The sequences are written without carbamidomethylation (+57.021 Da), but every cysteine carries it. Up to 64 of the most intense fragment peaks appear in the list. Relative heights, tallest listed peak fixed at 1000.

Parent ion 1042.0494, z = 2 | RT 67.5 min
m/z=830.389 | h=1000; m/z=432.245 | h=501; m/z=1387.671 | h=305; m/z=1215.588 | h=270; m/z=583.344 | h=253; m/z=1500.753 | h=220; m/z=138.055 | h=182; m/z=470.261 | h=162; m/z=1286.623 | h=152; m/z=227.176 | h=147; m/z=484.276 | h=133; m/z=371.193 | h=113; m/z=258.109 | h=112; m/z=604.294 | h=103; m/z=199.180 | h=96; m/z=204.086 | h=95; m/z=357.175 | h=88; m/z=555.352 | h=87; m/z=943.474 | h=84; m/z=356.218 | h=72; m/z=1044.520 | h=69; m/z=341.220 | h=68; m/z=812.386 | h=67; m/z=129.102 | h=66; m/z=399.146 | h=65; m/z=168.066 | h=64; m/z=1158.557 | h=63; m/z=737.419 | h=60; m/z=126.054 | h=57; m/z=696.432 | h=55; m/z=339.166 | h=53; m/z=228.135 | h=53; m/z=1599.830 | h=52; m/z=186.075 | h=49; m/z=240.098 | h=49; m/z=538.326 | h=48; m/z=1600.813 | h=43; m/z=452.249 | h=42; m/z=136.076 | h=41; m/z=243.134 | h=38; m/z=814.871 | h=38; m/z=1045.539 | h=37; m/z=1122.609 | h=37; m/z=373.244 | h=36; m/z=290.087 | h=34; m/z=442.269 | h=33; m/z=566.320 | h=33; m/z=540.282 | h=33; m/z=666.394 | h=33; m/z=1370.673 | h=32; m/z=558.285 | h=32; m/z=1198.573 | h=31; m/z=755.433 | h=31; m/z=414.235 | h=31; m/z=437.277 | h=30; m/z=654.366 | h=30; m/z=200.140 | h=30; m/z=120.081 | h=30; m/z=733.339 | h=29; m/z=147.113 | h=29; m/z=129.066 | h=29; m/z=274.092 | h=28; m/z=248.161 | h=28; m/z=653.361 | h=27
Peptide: ILEQVITAGNTIPEGDPSTK
ID confidence: near certain, 99%
Mods: none
Monoisotopic mass: 2082.0845 Da
Share of listed intensity explained: 80%
Bonds covered: 16 of 19
Protein: Fibronectin (fn1b, A0A8C4NUH6)
Taxon: Dicentrarchus labrax
Observed mass: 2082.084 Da
Stretches of unproven order: G15-D16, P17-S18
Labelled peaks: y1 = 147.113 | y2 = 248.161 | y4 = 432.245 | y6 = 604.294 | y7 = 733.339 | y8 = 830.389 | y9 = 943.474 | y10 = 1044.520 | y11 = 1158.557 | y12 = 1215.588 | y13 = 1286.623 | y14 = 1387.671 | y15 = 1500.753 | y16 = 1599.830 | b2 = 227.176 | b3 = 356.218 | b4 = 484.276 | b5 = 583.344 | b6 = 696.432 | y1-H2O = 129.102 | y4-H2O = 414.235 | y8-H2O = 812.386 | b5-NH3 = 566.320 | b11-H2O = 1122.609 | a2 = 199.180 | a5 = 555.352 | internal AG = 129.066 | internal QV-CO = 200.140 | internal QV = 228.135 | internal EQ-H2O = 240.098 | internal LE = 243.134 | internal EQ = 258.109 | internal EQV-H2O = 339.166 | internal QVI = 341.220 | internal EQV = 357.175 | internal LEQ = 371.193 | internal QVIT = 442.269 | internal LEQV = 470.261

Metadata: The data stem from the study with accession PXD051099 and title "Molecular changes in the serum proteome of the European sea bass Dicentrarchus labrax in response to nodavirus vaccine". Sample species: Dicentrarchus labrax. Recorded for this sample: material: blood serum. The peptides result from digestion with trypsin. Acquisition was done on Orbitrap Exploris 480.